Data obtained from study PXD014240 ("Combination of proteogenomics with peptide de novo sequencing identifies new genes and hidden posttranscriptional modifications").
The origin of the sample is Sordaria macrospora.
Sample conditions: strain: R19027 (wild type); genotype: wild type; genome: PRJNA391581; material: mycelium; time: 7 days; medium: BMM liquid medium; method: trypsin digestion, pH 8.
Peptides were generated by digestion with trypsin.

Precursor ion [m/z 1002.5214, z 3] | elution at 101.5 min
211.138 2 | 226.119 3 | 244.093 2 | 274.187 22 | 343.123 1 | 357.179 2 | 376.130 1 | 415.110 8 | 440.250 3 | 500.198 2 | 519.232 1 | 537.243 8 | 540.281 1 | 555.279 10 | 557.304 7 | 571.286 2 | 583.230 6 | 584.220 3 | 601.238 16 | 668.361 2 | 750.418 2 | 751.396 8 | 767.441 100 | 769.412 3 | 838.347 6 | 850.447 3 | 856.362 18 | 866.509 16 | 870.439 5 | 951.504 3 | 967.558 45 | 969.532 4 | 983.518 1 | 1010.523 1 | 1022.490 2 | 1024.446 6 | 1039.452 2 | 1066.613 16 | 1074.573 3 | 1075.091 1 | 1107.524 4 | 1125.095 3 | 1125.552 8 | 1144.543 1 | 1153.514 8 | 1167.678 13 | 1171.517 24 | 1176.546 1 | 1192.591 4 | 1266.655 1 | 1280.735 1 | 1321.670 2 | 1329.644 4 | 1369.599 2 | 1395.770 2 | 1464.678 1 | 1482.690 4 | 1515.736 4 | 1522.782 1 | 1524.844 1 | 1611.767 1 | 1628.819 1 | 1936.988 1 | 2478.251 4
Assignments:
| m/z | ion |
|---|---|
| 274.187 | y2 +VR |
| 557.304 | y5 +PAD |
| 767.441 | y7 +PL |
| 866.509 | y8 +V |
| 967.558 | y9 +T |
| 1066.613 | y10 +V |
| 1167.678 | y11 +T |
| 1280.735 | y12 +L |
| 1395.770 | y13 +D |
| 376.130 | b5 |
| 601.238 | b7 +PQ |
| 856.362 | b10 +PGT |
| 1024.446 | b12 +PA |
| 1171.517 | b13 +F |
| 1369.599 | b15 +PT |
| 1482.690 | b16 +L |
| 540.281 | y5-NH3 |
| 750.418 | y7-NH3 |
| 537.243 | b7-CH4SO |
| 583.230 | b7-H2O |
| 584.220 | b7-NH3 |
| 838.347 | b10-H2O |
| 1107.524 | b13-CH4SO |
| 1153.514 | b13-H2O |
| 1464.678 | b16-H2O |
| 226.119 | internal PQ |
| 244.093 | internal QD |
| 357.179 | internal LQD |
| 440.250 | internal PTLQ |
| 555.279 | internal PTLQD |
| 571.286 | internal PGTPAF |
| 668.361 | internal PTLQDL |
Matches:
1) GM[Oxidation]GGGPQPGTPAFPTLQDLTVTVPLPADVR - confident, 99%
Mass error: +3.2 ppm | Intensity explained: 80% | Bond coverage: 16 of 29 | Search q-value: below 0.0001 | Measured neutral mass: 3004.542 Da